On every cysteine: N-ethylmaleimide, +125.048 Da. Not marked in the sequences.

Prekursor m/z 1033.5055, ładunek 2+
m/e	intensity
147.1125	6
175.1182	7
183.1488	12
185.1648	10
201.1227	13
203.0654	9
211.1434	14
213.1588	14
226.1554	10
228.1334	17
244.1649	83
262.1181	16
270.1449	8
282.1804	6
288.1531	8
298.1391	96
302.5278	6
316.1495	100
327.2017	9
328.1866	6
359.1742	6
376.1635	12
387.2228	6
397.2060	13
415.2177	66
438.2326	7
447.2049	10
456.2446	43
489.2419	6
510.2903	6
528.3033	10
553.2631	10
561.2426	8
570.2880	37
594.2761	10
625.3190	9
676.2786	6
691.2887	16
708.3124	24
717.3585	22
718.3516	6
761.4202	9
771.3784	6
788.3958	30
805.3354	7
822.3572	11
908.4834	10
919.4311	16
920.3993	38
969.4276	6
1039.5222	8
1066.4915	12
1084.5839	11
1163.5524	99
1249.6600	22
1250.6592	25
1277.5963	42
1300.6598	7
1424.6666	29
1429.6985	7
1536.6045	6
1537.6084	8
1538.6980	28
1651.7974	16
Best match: DSIVLNFNPFMAFNPDPK
Match probability: 99%
Calculated monoisotopic mass: 2064.9979 Da
Precursor error: -0.7 ppm
Backbone bonds with an ion: 15 of 17
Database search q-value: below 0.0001
Protein: Carnitine O-palmitoyltransferase 2, mitochondrial (Cpt2, P18886)
Stretches of unproven order: D1-S2, P15-D16
Peak identities: y_1 at 147.11, internal-IV-CO at 185.16, internal-SI at 201.12, b_2 at 203.07, internal-IV at 213.16, y_2-H2O at 226.16, internal-LN at 228.13, y_2 at 244.16, internal-NF at 262.12, a_3 at 288.15, b_3-H2O at 298.14, b_3 at 316.15, internal-VLN at 327.20, internal-NFN at 376.16, a_4 at 387.22, b_4-H2O at 397.21, b_4 at 415.22, y_4-H2O at 438.23, internal-PFMA at 447.20, y_4 at 456.24, internal-LNFN at 489.24, b_5-H2O at 510.29, b_5 at 528.30, y_5-NH3 at 553.26, y_5 at 570.29, internal-PFMAF at 594.28, b_6-NH3 at 625.32, internal-PFMAFN at 708.31, y_6 at 717.36, y_7 at 788.40, y_8 at 919.43, y_9 at 1066.49, y_10 at 1163.55, y_11 at 1277.60, y_12 at 1424.67, y_13 at 1538.70, y_14 at 1651.80
Probable co-eluting peptide: DISVLQCHGDCDPLVPLMFGSLTVER, 3+, precursor 1032.17. Ions: y_1 at 175.12, y_8 at 908.48, y_9 at 1039.52, y_11 at 1249.66, b_12 at 1536.60

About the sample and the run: Taxonomy: Rattus norvegicus. The protease here was trypsin. Acquisition was done on Q Exactive HF.